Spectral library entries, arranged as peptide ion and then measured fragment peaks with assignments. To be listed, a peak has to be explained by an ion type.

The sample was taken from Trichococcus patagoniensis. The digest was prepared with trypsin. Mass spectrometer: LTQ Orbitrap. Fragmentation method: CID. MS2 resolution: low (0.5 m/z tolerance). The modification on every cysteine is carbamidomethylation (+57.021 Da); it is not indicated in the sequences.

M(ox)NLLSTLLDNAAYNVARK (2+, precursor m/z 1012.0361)
658.09 = 38.4 = b6-H2O
821.58 = 46.9 = y7
884.27 = 29.4 = b8-H2O
1121.50 = 63.9 = y10
1234.40 = 100.0 = y11
1347.51 = 54.6 = y12
1448.36 = 96.5 = y13
1535.69 = 83.8 = y14
1550.51 = 47.5 = b14
1648.96 = 64.6 = y15
Est. probability: 99%

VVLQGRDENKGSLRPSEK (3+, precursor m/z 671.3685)
437.40 = 24.4 = y8^2+
460.18 = 17.3 = y4
558.51 = 49.7 = y10^2+
605.62 = 94.1 = y16^3+
622.79 = 42.0 = y11^2+ or b17^3+
638.54 = 27.4 = y17^3+
653.50 = 27.4 = b6
768.38 = 39.4 = b7
769.36 = 19.8 = b7 13C
777.23 = 32.9 = b14^2+
787.13 = 45.5 = y14^2+
816.51 = 18.1 = y7
851.15 = 43.5 = y15^2+
873.45 = 68.8 = y8
874.40 = 22.8 = y8 13C
897.42 = 45.8 = b8
898.38 = 18.7 = b8 13C
907.39 = 100.0 = y16^2+
933.77 = 73.5 = b17^2+
957.32 = 25.7 = y17^2+
1011.40 = 19.6 = b9
Est. probability: 99%

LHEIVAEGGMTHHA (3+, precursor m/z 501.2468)
251.14 = 36.8 = b2
355.73 = 77.8 = y7^2+
380.16 = 12.4 = b3
387.68 = 13.7 = b7-H2O^2+
455.90 = 26.1 = y9^2+
463.65 = 100.0 = y13^3+
465.07 = 39.4 = y4
592.23 = 23.8 = b5
596.20 = 21.8 = y5
626.12 = 82.0 = y12^2+
653.25 = 23.0 = y6
663.19 = 27.3 = b6
707.19 = 27.9 = b13^2+
710.31 = 67.6 = y7
711.32 = 28.1 = y7 13C
792.20 = 19.1 = b7
849.38 = 28.5 = b8
910.36 = 13.1 = y9
Est. probability: 99%